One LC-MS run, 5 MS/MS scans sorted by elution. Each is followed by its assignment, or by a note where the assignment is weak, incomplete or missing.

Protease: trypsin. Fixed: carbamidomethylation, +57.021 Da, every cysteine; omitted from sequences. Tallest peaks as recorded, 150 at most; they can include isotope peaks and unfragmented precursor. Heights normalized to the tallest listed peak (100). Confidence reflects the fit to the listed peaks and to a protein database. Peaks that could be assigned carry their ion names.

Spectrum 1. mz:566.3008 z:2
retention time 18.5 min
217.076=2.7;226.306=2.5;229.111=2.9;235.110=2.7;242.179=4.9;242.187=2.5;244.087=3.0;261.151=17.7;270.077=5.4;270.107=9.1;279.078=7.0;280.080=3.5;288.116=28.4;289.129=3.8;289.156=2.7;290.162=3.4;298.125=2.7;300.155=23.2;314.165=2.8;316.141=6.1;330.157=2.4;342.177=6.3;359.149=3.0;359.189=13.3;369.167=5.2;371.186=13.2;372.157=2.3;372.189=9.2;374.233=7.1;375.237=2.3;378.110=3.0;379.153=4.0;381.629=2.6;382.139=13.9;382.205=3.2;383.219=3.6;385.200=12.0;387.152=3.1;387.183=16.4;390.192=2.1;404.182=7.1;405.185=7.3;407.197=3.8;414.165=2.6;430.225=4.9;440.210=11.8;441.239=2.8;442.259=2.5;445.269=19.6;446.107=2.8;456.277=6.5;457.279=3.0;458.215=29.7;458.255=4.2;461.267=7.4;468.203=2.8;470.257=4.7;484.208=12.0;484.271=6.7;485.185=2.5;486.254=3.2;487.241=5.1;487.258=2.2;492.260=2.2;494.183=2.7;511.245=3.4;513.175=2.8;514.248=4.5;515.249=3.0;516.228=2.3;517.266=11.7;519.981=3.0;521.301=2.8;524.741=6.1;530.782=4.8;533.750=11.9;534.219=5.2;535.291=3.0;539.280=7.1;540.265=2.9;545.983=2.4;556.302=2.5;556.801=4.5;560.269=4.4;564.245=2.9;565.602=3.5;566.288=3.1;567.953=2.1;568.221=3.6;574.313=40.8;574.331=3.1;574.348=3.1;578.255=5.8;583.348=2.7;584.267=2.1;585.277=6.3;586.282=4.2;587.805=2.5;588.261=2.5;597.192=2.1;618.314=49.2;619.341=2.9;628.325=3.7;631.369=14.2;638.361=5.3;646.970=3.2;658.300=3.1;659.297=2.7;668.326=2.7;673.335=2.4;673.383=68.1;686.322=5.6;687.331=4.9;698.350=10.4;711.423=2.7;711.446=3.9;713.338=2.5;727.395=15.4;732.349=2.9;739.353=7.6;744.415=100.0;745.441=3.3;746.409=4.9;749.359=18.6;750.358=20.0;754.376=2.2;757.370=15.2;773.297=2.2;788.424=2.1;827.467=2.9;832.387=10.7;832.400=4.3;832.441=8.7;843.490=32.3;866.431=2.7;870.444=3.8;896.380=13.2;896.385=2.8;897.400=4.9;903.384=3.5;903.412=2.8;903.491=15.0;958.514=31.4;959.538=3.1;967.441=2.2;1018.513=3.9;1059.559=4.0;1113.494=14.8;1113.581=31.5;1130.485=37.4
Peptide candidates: none found

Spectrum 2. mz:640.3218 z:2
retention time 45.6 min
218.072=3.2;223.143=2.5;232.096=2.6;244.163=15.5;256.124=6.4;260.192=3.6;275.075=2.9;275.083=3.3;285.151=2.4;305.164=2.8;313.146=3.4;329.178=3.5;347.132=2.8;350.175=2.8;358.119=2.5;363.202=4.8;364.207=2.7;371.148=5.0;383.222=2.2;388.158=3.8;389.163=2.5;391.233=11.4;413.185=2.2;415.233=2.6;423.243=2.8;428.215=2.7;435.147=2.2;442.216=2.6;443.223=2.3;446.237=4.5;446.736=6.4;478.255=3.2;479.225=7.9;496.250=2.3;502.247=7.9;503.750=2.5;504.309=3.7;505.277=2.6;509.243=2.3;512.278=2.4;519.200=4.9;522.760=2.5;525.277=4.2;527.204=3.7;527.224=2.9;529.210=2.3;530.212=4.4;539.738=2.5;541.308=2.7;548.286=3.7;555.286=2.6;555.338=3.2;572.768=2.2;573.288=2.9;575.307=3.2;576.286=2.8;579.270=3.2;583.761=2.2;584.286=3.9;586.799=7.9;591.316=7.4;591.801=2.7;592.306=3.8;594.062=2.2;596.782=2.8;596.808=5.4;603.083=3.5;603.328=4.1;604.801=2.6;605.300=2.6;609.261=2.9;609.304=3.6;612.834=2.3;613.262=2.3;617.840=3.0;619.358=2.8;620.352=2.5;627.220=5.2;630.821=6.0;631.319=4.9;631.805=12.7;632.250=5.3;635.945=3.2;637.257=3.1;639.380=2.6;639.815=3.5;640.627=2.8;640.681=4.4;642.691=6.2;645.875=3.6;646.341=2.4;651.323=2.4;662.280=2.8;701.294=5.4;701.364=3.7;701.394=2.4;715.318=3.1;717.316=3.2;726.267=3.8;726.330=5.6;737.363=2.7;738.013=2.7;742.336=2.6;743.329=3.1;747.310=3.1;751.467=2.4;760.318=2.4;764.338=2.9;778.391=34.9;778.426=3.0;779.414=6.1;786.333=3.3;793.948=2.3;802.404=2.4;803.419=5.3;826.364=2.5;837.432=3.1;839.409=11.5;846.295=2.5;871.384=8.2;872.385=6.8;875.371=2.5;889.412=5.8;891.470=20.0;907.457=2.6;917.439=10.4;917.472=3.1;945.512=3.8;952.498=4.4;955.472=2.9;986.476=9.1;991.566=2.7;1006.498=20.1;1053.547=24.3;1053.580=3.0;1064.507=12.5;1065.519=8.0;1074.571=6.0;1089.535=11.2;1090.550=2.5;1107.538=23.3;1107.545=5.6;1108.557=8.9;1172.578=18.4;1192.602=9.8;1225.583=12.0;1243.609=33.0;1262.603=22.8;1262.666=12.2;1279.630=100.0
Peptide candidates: no peptide assigned

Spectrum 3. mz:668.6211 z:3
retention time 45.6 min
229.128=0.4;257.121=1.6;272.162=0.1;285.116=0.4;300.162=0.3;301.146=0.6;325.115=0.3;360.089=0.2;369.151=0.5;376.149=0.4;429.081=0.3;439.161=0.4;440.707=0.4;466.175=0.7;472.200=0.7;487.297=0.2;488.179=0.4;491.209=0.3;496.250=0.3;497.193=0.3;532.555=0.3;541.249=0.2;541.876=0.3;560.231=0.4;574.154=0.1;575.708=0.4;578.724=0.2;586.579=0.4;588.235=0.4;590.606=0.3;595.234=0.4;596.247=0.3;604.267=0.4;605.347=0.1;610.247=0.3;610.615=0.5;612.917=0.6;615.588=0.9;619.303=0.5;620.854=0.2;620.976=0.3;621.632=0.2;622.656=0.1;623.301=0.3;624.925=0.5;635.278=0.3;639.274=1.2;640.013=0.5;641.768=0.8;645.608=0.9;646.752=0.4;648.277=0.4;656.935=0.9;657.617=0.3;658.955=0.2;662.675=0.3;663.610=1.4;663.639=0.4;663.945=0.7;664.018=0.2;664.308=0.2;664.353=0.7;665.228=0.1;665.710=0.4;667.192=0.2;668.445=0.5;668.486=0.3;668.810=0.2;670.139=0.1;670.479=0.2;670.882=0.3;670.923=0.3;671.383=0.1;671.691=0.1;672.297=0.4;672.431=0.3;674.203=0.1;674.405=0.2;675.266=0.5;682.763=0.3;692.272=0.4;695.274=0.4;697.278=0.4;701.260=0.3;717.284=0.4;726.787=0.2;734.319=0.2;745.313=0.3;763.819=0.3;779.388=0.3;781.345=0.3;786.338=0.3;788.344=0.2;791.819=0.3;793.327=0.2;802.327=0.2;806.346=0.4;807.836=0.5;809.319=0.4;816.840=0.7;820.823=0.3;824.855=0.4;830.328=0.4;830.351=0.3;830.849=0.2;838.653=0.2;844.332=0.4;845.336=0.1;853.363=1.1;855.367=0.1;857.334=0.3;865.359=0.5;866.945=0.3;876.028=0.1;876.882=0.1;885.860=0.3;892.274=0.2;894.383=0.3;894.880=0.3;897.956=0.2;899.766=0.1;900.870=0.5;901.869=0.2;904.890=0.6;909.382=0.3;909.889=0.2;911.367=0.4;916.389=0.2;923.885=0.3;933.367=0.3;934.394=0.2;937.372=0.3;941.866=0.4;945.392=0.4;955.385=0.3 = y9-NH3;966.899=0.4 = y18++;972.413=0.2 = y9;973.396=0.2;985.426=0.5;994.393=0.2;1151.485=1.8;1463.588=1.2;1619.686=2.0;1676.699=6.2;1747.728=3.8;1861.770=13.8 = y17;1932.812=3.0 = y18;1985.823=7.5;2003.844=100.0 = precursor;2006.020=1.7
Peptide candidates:
#1 AAVTNMDEAESTDYSSQGK | low, 45%

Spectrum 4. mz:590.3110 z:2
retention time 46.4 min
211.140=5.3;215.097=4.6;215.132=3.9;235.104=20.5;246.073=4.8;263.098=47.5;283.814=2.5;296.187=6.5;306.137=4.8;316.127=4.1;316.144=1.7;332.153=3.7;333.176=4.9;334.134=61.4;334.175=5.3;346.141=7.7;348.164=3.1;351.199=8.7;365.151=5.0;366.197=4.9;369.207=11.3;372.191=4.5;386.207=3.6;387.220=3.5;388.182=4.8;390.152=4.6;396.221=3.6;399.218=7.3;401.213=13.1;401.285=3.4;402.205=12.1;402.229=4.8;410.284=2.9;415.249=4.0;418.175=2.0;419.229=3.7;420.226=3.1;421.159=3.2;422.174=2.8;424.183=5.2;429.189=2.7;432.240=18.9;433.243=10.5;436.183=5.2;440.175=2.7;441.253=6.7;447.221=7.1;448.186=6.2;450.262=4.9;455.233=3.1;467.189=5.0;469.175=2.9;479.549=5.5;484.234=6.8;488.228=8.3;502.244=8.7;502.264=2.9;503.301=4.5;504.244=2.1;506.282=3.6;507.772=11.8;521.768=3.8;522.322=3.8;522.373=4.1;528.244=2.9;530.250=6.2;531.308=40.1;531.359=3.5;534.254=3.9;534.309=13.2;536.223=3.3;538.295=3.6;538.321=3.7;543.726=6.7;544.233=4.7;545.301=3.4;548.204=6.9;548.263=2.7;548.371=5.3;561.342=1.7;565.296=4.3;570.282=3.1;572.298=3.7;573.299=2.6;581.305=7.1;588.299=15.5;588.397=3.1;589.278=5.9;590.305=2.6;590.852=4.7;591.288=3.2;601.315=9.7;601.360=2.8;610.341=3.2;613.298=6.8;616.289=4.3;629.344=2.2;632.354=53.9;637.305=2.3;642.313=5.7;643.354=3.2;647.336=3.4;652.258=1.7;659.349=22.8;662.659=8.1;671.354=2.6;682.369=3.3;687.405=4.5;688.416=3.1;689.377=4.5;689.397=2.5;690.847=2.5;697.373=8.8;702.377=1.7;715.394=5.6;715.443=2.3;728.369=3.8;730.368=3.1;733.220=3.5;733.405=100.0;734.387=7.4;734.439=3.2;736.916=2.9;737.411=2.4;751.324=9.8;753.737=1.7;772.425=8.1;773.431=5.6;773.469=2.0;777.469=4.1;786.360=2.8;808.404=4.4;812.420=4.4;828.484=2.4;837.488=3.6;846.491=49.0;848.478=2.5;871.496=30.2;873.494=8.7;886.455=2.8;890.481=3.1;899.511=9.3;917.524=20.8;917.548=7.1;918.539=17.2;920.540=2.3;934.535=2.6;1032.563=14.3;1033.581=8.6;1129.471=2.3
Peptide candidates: unknown

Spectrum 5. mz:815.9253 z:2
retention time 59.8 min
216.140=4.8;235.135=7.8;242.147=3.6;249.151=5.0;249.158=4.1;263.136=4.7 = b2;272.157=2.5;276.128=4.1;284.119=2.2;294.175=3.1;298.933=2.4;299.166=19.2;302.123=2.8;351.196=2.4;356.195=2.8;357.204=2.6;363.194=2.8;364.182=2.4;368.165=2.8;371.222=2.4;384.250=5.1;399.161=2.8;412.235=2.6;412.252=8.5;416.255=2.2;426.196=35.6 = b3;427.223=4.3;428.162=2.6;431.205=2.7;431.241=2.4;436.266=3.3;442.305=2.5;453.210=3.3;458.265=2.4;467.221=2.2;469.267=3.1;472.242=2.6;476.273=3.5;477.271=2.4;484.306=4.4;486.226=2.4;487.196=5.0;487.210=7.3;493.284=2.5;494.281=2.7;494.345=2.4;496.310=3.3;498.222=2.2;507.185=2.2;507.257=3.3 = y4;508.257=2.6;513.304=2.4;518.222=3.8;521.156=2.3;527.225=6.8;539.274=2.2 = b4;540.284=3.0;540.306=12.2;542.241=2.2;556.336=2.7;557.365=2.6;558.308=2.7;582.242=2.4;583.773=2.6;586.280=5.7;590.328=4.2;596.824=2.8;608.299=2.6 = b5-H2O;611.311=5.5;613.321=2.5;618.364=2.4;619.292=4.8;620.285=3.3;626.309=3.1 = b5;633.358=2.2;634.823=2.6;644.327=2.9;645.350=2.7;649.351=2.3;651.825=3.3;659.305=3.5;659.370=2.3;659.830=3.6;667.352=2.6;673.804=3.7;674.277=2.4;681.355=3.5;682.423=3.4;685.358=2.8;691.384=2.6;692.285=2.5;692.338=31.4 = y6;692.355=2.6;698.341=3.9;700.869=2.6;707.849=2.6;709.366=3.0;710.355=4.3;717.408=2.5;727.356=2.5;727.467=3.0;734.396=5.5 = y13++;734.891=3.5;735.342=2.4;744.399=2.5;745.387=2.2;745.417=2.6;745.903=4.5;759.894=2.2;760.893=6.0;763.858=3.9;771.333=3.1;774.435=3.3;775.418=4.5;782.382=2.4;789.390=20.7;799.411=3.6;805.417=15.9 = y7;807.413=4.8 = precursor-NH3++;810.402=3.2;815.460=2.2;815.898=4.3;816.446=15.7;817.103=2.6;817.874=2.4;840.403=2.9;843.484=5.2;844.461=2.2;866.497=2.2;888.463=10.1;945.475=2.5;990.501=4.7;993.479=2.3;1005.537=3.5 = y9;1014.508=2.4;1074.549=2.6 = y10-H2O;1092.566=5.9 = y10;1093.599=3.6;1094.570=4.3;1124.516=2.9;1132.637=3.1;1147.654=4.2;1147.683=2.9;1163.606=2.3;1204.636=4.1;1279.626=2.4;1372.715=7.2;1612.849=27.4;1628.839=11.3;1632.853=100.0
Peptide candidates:
#1 YVYISSIIGQCVTK | high, 95%
Cleavages seen: 8 of 13
Probably mixed in: IQGIGAGFVPDTLDTK, 2+, precursor 816.43. Ions: 242.147 = b2, 412.252 = b4, 744.399 = b8, 789.390 = y7, 888.463 = y8